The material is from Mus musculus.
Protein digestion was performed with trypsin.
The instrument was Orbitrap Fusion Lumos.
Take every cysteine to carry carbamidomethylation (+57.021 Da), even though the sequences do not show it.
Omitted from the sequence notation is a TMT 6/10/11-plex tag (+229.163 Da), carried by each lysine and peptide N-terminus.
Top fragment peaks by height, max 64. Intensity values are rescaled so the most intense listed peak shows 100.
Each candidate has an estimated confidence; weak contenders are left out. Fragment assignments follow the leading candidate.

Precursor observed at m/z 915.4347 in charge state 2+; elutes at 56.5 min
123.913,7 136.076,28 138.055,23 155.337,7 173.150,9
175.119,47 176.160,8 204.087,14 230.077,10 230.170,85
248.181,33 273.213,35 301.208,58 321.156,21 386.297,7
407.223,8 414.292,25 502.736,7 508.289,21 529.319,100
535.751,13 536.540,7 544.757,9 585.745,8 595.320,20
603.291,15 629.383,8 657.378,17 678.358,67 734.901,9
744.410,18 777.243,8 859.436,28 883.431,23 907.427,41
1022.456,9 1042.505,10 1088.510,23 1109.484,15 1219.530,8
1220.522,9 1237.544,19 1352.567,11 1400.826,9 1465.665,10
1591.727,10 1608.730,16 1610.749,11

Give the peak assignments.
m/z 175.12: y1 +R
m/z 508.29: y4 +AVY
m/z 595.32: y5 +S
m/z 301.21: b1 +A
m/z 414.29: b2 +L
m/z 529.32: b3 +D
m/z 657.38: b4 +Q
m/z 744.41: b5 +S
m/z 859.44: b6 +D
m/z 1088.51: b8 +ND
m/z 321.16: y2-NH3
m/z 678.36: y6-CH4SO
m/z 907.43: y8-CH4SO
m/z 1022.46: y9-CH4SO
m/z 1109.48: y10-CH4SO
m/z 1237.54: y11-CH4SO
m/z 1352.57: y12-CH4SO
m/z 1465.67: y13-CH4SO
m/z 273.21: a1
m/z 386.30: a2
m/z 629.38: a4
m/z 883.43: precursor-CH4SO++
m/z 230.08: DN internal
m/z 136.08: imm Y
m/z 230.17: whole tag

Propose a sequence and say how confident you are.
ALDQSDNDM[+15.9949]SAVYR - near certain